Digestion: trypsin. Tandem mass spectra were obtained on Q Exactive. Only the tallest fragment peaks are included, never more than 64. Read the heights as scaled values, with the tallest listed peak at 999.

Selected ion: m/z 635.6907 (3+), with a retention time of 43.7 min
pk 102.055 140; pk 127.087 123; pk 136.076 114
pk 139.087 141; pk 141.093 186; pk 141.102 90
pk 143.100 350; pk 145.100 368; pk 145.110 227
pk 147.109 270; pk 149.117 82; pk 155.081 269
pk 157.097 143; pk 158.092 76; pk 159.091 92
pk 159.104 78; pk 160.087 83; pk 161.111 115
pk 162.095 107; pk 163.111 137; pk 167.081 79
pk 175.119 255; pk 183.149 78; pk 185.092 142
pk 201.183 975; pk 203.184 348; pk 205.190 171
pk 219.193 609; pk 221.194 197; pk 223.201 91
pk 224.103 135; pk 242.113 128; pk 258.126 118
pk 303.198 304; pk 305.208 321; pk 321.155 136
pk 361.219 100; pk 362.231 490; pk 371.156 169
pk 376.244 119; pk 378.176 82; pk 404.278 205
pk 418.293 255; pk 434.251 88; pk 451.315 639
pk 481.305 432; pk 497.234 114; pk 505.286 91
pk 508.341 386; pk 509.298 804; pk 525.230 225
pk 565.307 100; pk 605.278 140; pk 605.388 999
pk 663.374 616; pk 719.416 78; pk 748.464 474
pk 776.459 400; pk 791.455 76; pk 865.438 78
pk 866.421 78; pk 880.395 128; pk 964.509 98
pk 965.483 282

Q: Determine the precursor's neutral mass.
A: That works out to 1904.050 Da: (m/z − 1.00728) × 3.

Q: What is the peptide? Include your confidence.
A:
* (+304.21)-GFPGLPGPSGEPGK(+304.21) 99%

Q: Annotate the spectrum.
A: immonium E 102.055, internal GPS-H2O 224.103, internal GPS 242.113, y3^2 303.198, tag ion 305.208, b1 362.231, internal PSGE 371.156, y1 451.315, a2 481.305, y2 508.341, b2 509.298, internal PGPSGE 525.230, y9^2 565.307, y3 605.388, b4 663.374, a5 748.464, b5 776.459, y5 791.455